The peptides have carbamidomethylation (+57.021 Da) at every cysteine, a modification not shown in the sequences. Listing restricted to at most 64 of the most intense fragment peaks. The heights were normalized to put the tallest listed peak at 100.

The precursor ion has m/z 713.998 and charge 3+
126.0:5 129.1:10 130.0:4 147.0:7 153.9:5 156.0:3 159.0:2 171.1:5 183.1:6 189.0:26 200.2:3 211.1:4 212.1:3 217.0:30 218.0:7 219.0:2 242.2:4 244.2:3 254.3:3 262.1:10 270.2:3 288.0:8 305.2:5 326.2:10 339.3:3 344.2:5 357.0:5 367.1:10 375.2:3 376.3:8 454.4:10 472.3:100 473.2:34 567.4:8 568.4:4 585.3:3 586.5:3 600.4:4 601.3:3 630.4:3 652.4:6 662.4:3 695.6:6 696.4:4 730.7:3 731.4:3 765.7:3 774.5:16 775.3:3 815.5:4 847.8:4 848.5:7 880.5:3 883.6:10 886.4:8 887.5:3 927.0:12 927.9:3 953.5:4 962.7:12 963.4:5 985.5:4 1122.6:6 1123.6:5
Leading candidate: SEASAFSNSHHVAYFEASAK (prob. 0.99)
Modified residues: none | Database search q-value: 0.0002 | Protein: RAS related (RRAS, A0A8D0Q972) | Order taken from the database: S1-E2, S7-S9, F15-E16, S18-A19
Peaks accounted for: 129.1 (y1-H2O); 147.0 (y1); 189.0 (a2 or y4(2+)); 217.0 (b2); 270.2 (b3-H2O); 305.2 (y3); 375.2 (b4); 376.3 (y4); 630.4 (y11(2+)); 652.4 (y6); 774.5 (y14(2+)); 815.5 (y7); 847.8 (y15(2+)); 883.6 (y16(2+)); 886.4 (y8); 887.5 (y8 M+1); 927.0 (y17(2+)); 962.7 (y18(2+)); 985.5 (y9); 1122.6 (y10); 1123.6 (y10 M+1)

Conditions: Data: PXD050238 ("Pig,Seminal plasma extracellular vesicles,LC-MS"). The sample comes from Sus scrofa domesticus. The sample: strain: Yorkshire; material: seminal plasma extracellular vesicles; extract: ultracentrifugation-isolated vesicles, urea lysis, FASP trypsin digest. The digesting enzyme was trypsin. Peptides were fragmented with HCD and the spectra were recorded on Orbitrap Fusion. MS2 resolution: low (0.5 m/z tolerance).